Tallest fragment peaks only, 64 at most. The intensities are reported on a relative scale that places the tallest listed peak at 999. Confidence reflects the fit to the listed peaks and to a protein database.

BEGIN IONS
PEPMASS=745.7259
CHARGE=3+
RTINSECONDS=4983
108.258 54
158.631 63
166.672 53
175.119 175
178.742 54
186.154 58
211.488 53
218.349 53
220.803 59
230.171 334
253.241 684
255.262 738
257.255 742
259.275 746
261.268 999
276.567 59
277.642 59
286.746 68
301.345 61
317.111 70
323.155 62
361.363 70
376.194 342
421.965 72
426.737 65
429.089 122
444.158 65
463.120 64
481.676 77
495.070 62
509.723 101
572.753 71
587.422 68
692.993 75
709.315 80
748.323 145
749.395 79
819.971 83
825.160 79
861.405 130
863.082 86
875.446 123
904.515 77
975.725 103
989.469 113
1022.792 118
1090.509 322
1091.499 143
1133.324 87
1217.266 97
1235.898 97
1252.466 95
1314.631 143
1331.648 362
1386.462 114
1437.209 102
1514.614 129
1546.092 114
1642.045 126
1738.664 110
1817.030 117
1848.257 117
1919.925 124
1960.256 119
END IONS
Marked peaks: y1 +R (175.119), y3 +NS (376.194), y6 +QED (748.323), y7 +L (861.405), y8 +Q (989.469), y9 +T (1090.509), y11 +QI (1331.648), b4 (904.515), y11-NH3 (1314.631), cleaved tag (230.171)
Assignment: [TMT6plex]-DSK[TMT6plex]DQITQLQEDNSR, probability 99%
Molecular formula: C86[13C]8H157N25[15N]2O35 | Theoretical neutral mass: 2234.1544 Da | Error: +0.6 ppm | Intensity explained: 21% | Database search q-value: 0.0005 | Source protein: Pre-mRNA-splicing regulator WTAP (MGAL_10B071733, A0A8B6BUD6) | Order not fixed by the main ion series: D1-D4, Q5-I6, Q10-D12, N13-S14

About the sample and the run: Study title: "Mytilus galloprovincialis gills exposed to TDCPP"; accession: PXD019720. Sample species: Mytilus galloprovincialis. The peptides come from proteins digested with trypsin. Data were collected on LTQ Orbitrap Elite.